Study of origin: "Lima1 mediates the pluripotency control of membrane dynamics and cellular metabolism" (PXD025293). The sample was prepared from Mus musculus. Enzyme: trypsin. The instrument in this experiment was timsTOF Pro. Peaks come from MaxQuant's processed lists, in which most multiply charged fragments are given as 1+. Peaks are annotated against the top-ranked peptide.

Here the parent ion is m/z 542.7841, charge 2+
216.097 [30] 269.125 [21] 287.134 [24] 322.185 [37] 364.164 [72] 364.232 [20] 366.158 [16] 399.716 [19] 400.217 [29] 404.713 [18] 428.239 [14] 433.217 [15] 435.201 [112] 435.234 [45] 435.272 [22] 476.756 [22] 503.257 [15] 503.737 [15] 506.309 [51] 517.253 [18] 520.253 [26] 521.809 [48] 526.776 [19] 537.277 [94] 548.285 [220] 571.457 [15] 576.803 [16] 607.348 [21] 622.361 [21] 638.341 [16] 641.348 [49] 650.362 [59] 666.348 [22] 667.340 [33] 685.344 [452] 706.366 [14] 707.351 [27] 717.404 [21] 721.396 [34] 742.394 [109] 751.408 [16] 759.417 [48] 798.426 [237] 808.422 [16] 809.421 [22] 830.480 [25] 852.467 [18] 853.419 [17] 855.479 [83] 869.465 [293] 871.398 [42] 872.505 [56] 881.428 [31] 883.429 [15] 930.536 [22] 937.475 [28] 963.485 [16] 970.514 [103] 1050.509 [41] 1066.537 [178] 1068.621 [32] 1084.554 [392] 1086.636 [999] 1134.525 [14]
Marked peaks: {"364.164": "y3", "435.201": "y4", "548.285": "y5", "685.344": "y6", "798.426": "y7", "399.716": "y7 2+", "869.465": "y8", "435.234": "y8 2+", "970.514": "y9", "216.097": "b2", "287.134": "b3", "400.217": "b4", "537.277": "b5", "650.362": "b6", "721.396": "b7", "881.428": "b8", "476.756": "y9-H2O 2+", "269.125": "b3-H2O", "520.253": "b5-NH3", "1084.554": "prec", "322.185": "internal-ALH", "364.232": "internal-LHL", "435.272": "internal-ALHL"}
Top candidate: NTALHLAC(+57.02)GK
Assignment confidence: almost certain
Elemental formula: C45H77N15O14S; Calculated monoisotopic mass: 1083.5495 Da; Intensity explained: 51%; Backbone bonds with an ion: 8 of 9; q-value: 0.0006; Source protein: Serine/threonine-protein phosphatase 6 regulatory ankyrin repeat subunit A (Ankrd28, Q505D1); Position in protein: 891-900; Residues the ladder does not order: G9-K10